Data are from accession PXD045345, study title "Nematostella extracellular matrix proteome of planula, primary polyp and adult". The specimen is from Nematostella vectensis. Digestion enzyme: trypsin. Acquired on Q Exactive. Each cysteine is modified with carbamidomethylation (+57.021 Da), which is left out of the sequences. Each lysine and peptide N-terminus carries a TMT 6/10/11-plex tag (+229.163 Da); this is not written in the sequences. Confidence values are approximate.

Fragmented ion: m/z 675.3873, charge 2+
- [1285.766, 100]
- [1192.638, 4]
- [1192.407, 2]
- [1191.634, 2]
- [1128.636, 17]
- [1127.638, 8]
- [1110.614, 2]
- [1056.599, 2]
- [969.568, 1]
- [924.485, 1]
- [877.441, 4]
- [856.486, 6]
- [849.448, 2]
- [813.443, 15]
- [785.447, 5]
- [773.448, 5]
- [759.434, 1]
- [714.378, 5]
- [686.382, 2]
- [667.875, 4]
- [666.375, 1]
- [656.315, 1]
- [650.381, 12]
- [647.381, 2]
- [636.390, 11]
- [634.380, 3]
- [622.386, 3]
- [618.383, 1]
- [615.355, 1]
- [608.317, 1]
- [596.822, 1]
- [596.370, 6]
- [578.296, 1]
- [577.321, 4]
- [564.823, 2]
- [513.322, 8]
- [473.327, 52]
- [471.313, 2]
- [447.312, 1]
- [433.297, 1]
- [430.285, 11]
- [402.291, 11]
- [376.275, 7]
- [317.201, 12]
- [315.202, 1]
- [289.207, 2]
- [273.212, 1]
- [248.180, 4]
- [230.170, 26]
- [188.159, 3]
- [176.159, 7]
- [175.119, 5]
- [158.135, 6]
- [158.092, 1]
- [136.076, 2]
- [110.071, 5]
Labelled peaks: 376.28: y1, 473.33: y2, 636.39: y3, 773.45: y4, 317.20: b1, 430.29: b2, 577.32: b3, 714.38: b4, 877.44: b5, 618.38: y3-H2O, 856.49: y5-CH4SO, 969.57: y6-CH4SO, 513.32: b3-CH4SO, 650.38: b4-CH4SO, 813.44: b5-CH4SO, 289.21: a1, 402.29: a2, 686.38: a4, 849.45: a5, 666.38: prec-H2O^2, 110.07: imm(H), 136.08: imm(Y), 230.17: tag ion
Interpretation: SIM(ox)HYPK
Posterior probability: 99%
Could also be: none
Formula: C56[13C]8H102N12[15N]2O15S | Mass error: +1.6 ppm | Matched intensity: 50% | From protein: Metalloendopeptidase (NEMVEDRAFT_v1g140744, A7T0S0) | Measured neutral mass: 1348.760 Da | Order not shown by the fragments: none